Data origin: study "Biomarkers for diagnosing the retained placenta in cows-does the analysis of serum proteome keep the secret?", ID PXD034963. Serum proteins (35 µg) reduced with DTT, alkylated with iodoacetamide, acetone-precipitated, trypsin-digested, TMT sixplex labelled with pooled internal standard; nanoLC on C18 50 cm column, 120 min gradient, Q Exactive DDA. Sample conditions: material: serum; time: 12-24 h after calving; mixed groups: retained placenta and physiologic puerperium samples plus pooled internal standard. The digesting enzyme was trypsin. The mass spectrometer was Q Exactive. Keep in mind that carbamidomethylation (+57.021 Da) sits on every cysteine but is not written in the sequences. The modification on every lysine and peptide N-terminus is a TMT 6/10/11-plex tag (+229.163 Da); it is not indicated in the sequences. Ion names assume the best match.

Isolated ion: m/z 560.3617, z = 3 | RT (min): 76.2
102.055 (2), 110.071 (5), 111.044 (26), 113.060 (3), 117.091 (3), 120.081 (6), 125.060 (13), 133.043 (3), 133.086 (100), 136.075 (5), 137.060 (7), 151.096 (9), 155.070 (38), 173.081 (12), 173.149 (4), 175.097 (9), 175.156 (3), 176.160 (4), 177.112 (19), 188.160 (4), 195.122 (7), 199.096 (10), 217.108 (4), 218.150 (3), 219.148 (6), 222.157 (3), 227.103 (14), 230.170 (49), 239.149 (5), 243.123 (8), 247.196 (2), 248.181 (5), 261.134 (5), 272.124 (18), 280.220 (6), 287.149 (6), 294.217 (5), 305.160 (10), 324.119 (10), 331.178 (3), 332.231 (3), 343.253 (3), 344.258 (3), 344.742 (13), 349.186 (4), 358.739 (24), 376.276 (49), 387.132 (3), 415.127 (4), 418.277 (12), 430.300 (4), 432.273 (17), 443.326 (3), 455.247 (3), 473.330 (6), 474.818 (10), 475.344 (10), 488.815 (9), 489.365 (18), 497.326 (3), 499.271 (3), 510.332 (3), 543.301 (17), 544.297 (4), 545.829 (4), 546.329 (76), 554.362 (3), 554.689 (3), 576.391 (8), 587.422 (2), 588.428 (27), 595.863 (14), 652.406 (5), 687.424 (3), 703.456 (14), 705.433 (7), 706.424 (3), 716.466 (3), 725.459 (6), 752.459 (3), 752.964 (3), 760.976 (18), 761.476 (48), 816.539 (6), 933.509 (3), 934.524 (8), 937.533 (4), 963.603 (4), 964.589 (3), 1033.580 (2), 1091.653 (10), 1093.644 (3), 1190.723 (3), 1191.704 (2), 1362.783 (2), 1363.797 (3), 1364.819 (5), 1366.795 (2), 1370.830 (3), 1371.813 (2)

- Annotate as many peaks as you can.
  376.276 (y1 +K) | 489.365 (y2 +I) | 588.428 (y3 +V) | 703.456 (y4 +D) | 816.539 (y5 +L) | 963.603 (y6 +F) | 587.422 (b1 +K) | 294.217 (b1(2+)) | 716.466 (b2 +E) | 358.739 (b2(2+)) | 432.273 (b3(2+) +F) | 488.815 (b4(2+) +L) | 1091.653 (b5 +D) | 546.329 (b5(2+)) | 1190.723 (b6 +V) | 595.863 (b6(2+)) | 652.406 (b7(2+) +I) | 554.362 (prec-H2O(3+)) | 554.689 (prec-NH3(3+)) | 102.055 (imm. E) | 120.081 (imm. F) | 230.170 (intact tag)

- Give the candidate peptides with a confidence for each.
    KEFLDVIK (prob. 0.99)